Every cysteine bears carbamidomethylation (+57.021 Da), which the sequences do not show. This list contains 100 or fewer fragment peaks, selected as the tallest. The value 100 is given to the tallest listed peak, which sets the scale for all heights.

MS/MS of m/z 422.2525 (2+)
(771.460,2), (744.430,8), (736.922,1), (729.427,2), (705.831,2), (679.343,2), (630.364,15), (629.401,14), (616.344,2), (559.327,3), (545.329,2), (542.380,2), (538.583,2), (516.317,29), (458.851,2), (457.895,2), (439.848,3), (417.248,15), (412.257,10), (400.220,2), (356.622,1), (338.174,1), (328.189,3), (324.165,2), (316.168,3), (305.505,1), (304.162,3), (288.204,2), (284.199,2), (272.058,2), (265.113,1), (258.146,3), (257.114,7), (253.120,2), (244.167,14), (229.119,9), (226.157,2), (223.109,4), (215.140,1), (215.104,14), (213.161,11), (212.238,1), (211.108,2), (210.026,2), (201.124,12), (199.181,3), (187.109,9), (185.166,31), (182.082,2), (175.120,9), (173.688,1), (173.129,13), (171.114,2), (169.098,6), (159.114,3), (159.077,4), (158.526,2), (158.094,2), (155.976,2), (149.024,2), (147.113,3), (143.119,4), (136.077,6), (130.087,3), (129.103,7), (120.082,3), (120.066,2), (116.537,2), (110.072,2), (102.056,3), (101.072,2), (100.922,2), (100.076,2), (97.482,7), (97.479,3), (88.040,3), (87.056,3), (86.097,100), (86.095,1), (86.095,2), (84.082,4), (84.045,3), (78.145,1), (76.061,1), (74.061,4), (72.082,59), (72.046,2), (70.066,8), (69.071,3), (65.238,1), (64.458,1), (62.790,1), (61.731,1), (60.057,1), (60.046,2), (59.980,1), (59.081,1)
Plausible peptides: {"VDIVLER": "secure"}
Molecular formula: C37H66N10O12
Calculated mass: 842.4862 Da
Precursor mass error: +5.1 ppm
Precursor neutral mass: 842.490 Da
Termini: one end was not made by the enzyme
Peak assignments: 72.082 is Imm-V | 516.317 is y4 | 417.248 is y3 | 629.401 is y5 | 215.104 is b2 | 187.109 is a2 | 175.120 is y1 | 744.430 is y6 | 88.040 is Imm-D | 328.189 is b3 | 102.056 is Imm-E | 304.162 is y2 | 84.045 is Imm-E-H2O | 400.220 is y3-NH3 | 158.094 is y1-NH3 | 86.095 is Imm-L/I

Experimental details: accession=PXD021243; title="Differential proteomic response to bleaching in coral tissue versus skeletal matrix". Experimental condition: organism: Montipora capitata; material: skeletal matrix; treatment: non-bleached. Digestion protease: trypsin. Mass spectrometer Q Exactive, fragmentation HCD.